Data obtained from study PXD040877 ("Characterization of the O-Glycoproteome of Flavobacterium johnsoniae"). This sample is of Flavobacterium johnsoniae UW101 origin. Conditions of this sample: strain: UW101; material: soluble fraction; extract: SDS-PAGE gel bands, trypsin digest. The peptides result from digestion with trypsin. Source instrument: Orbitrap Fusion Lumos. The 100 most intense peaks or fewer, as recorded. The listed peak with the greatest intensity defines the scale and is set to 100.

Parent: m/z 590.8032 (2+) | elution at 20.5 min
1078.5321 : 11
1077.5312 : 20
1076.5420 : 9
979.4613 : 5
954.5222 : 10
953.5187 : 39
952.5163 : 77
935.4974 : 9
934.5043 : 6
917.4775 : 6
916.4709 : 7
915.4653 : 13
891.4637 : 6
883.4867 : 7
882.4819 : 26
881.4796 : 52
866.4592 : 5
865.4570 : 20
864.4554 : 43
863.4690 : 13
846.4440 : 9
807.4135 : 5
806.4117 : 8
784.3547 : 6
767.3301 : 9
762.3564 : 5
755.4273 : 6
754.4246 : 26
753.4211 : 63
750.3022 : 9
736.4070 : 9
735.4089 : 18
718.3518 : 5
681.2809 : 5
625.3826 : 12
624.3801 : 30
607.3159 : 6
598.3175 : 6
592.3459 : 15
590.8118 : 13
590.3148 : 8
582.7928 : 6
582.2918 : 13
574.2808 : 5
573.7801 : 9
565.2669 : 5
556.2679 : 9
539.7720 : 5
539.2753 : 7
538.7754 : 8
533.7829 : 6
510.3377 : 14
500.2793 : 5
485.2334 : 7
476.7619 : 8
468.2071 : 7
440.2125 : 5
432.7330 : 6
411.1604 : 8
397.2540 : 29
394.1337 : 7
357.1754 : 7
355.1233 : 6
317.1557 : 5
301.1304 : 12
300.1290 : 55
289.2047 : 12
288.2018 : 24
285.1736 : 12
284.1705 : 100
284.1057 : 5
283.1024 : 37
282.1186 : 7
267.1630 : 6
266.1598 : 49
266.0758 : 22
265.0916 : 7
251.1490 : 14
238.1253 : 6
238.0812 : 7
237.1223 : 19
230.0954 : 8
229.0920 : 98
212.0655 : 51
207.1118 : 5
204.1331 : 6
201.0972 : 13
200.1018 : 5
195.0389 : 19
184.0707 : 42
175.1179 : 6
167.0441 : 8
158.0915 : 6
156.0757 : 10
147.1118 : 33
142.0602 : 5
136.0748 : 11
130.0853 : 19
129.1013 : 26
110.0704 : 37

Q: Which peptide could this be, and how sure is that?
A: NNAQENLIHK
Confidence: 0.99
Competing matches: n/a

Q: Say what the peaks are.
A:
| m/z | ion |
|---|---|
| 110.0704 | imm(H) |
| 129.1013 | y(1)-H2O |
| 130.0853 | y(1)-NH3 |
| 147.1118 | y(1) |
| 200.1018 | internal AQ |
| 201.0972 | a(2) |
| 212.0655 | b(2)-NH3 |
| 229.0920 | b(2) |
| 230.0954 | b(2) isotope |
| 251.1490 | internal IH |
| 266.1598 | y(2)-H2O |
| 267.1630 | y(2)-H2O isotope |
| 282.1186 | b(3)-H2O |
| 283.1024 | b(3)-NH3 |
| 284.1057 | b(3)-NH3 isotope |
| 284.1705 | y(2) |
| 285.1736 | y(2) isotope |
| 300.1290 | b(3) |
| 301.1304 | b(3) isotope |
| 357.1754 | internal ENL |
| 397.2540 | y(3) |
| 411.1604 | b(4)-NH3 |
| 432.7330 | y(7)-NH3^2 |
| 476.7619 | y(8)^2 |
| 485.2334 | internal QENL |
| 510.3377 | y(4) |
| 533.7829 | y(9)^2 |
| 582.2918 | precursor-NH3^2 |
| 582.7928 | precursor-NH3^2 isotope |
| 624.3801 | y(5) |
| 625.3826 | y(5) isotope |
| 735.4089 | y(6)-H2O |
| 736.4070 | y(6)-H2O isotope |
| 753.4211 | y(6) |
| 754.4246 | y(6) isotope |
| 755.4273 | y(6) 2nd isotope |
| 767.3301 | b(7)-NH3 |
| 784.3547 | b(7) |
| 863.4690 | y(7)-H2O |
| 864.4554 | y(7)-NH3 |
| 865.4570 | y(7)-NH3 isotope |
| 866.4592 | y(7)-NH3 2nd isotope |
| 881.4796 | y(7) |
| 882.4819 | y(7) isotope |
| 883.4867 | y(7) 2nd isotope |
| 934.5043 | y(8)-H2O |
| 935.4974 | y(8)-NH3 |
| 952.5163 | y(8) |
| 953.5187 | y(8) isotope |
| 954.5222 | y(8) 2nd isotope |